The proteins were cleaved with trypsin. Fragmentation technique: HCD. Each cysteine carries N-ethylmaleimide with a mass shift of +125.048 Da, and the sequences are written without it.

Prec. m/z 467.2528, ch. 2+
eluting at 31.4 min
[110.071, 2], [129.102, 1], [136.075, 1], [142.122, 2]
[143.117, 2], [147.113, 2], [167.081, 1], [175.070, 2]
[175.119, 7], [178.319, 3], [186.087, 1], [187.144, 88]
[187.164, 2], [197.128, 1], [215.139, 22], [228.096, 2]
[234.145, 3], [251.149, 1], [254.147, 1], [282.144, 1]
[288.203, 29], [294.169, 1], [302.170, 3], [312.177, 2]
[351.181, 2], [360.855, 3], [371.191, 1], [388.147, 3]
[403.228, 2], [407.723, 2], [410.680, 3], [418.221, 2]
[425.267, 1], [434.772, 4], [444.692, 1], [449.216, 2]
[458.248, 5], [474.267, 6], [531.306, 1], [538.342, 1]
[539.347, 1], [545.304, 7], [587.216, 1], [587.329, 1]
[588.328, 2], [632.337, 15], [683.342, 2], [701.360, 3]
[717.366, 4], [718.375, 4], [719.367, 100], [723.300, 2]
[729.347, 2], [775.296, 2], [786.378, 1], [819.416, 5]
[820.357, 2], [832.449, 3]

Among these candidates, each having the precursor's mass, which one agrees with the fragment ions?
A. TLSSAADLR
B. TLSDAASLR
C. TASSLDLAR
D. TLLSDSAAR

Candidate A: TLSSAADLR.

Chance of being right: 0.99
Ion assignments: 175.119 y(1) | 288.203 y(2) | 403.228 y(3) | 474.267 y(4) | 545.304 y(5) | 632.337 y(6) | 719.367 y(7) | 832.449 y(8) | 215.139 b(2) | 302.170 b(3) | 701.360 y(7)-H2O | 351.181 y(7)-H2O(2+) | 407.723 y(8)-H2O(2+) | 197.128 b(2)-H2O | 371.191 b(4)-H2O | 187.144 a(2) | 458.248 prec-H2O(2+) | 175.070 internal-SS